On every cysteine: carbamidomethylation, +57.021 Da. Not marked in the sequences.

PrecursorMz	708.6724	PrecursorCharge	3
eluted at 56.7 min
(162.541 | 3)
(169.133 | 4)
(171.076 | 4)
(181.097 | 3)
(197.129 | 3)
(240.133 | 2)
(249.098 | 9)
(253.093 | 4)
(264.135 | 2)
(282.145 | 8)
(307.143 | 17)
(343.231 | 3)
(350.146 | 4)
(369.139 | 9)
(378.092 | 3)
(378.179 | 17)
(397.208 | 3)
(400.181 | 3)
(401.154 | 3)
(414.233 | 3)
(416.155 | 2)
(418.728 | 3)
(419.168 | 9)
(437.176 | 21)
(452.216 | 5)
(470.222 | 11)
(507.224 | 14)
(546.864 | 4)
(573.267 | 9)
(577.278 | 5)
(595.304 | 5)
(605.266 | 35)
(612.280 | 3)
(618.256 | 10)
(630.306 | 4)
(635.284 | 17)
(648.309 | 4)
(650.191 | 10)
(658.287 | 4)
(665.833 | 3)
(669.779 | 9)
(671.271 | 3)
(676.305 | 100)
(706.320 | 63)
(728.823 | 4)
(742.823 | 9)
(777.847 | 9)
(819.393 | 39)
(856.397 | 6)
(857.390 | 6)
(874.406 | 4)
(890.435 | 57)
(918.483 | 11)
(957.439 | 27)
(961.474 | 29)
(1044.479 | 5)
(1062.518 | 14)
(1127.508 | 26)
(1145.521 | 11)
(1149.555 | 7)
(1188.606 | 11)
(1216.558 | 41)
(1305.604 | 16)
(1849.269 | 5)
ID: [Gln->pyro-Glu]-QHTSPAAPTTSTAALAQEACK
Match confidence: almost certain
Elemental formula: C88H142N26O33S | Calculated mass: 2122.9953 Da | Error: +0.0 ppm | Bond coverage: 16 of 20 | Measured neutral mass: 2122.995 Da | Order not fixed by the main ion series: Q1-H2, P5-A6, P8-T9, C20-K21
Assigned peaks: 240.133 [int(PAA)] | 249.098 [b2] | 307.143 [y2] | 350.146 [b3] | 378.179 [y3] | 400.181 [int(AQEA)] | 419.168 [b4-H2O] | 437.176 [b4] | 507.224 [y4] | 573.267 [b12-H2O++] | 605.266 [b6] | 618.256 [y5-NH3] | 635.284 [y5] | 648.309 [a7] | 658.287 [b7-H2O] | 676.305 [b7] | 706.320 [y6] | 819.393 [y7] | 856.397 [b9-H2O] | 874.406 [b9] | 890.435 [y8] | 957.439 [b10-H2O] | 961.474 [y9] | 1044.479 [b11-H2O] | 1062.518 [y10] | 1145.521 [b12-H2O] | 1149.555 [y11] | 1216.558 [b13-H2O] | 1305.604 [b14]

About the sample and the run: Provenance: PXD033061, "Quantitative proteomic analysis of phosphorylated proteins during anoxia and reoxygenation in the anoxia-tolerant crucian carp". Sample: Carassius carassius. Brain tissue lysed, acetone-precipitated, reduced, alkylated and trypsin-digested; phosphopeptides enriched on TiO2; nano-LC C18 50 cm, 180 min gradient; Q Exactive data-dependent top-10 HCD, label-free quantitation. Conditions of this sample: material: brain; extract: phosphopeptides (TiO2 enrichment). The enzyme used for digestion was trypsin. Mass spectrometer used: Q Exactive.